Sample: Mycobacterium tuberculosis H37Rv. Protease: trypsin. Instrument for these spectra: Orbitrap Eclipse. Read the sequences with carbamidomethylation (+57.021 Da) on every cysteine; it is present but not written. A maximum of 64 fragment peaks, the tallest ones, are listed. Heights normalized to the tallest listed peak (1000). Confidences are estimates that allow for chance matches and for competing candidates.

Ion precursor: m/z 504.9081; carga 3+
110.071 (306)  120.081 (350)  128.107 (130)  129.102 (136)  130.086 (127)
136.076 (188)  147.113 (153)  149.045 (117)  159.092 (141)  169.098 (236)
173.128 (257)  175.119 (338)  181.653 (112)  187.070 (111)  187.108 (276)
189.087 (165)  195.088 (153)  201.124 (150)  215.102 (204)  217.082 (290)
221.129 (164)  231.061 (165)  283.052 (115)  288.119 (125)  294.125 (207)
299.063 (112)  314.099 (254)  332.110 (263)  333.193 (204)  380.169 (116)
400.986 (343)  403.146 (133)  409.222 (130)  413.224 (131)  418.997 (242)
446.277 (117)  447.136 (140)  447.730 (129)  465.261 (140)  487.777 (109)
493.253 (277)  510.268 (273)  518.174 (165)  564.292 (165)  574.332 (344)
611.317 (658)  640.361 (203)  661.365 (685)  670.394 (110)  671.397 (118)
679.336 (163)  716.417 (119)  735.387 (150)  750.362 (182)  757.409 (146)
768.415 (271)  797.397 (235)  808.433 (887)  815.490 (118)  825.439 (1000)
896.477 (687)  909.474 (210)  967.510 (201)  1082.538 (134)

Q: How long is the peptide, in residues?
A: It has 15 residues.

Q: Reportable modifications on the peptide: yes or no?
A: None.

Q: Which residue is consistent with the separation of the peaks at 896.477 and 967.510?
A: Here the gap is 71.033, a match for alanine (A) with its residue mass of 71.037.

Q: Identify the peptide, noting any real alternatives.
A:
  VDDTDAAGGAGHLWK [99%]

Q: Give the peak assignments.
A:
imm. H	110.071
y1-H2O	129.102
y1-NH3	130.086
y1	147.113
imm. W	159.092
a2	187.108
b2	215.102
int TDA	288.119
int DDT-H2O	314.099
int DDT	332.110
y2	333.193
int DTDA	403.146
y8(2+)	413.224
y3	446.277
int DDTD	447.136
y5	640.361
y7	768.415
y8	825.439
y9	896.477
y10	967.510
y11	1082.538
Further peaks fit a co-eluting peptide: VTFSGTQLR, charge 2, m/z 504.78; its peaks: y1 175.119, b2 201.124, y5 574.332, y6 661.365, y7 808.433, y8 909.474